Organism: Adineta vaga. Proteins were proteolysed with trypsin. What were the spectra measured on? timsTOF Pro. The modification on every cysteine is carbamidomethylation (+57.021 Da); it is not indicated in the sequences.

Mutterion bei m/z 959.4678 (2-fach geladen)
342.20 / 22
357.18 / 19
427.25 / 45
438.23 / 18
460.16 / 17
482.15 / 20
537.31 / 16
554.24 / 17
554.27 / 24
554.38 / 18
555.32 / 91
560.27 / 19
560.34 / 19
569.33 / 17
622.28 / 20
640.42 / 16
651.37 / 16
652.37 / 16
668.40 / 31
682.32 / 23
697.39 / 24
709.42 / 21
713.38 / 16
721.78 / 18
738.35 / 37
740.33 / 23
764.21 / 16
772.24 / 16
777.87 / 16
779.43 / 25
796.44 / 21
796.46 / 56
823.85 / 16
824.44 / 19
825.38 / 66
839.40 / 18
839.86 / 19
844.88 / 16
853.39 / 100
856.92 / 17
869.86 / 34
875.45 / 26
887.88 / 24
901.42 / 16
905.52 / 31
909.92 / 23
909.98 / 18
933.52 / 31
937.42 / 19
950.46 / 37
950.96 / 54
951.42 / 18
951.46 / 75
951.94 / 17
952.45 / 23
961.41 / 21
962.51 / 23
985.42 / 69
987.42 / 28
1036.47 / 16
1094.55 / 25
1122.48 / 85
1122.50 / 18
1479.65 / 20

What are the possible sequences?
VLQVDLQHCSGSQYQR
Confidence: secure
Close rivals: n/a

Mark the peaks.
738.35 → y6
825.38 → y7
985.42 → y8
1122.48 → y9
682.32 → y11²⁺
853.39 → y14²⁺
909.92 → y15²⁺
555.32 → b5
668.40 → b6
796.46 → b7
933.52 → b8
844.88 → y14-NH3²⁺
901.42 → y15-NH3²⁺
537.31 → b5-H2O
651.37 → b6-NH3
779.43 → b7-NH3
905.52 → a8
950.46 → precursor-H2O²⁺
950.96 → precursor-NH3²⁺
357.18 → internal DLQ
951.46 → precursor-NH3²⁺+i

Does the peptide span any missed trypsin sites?
The peptide contains none.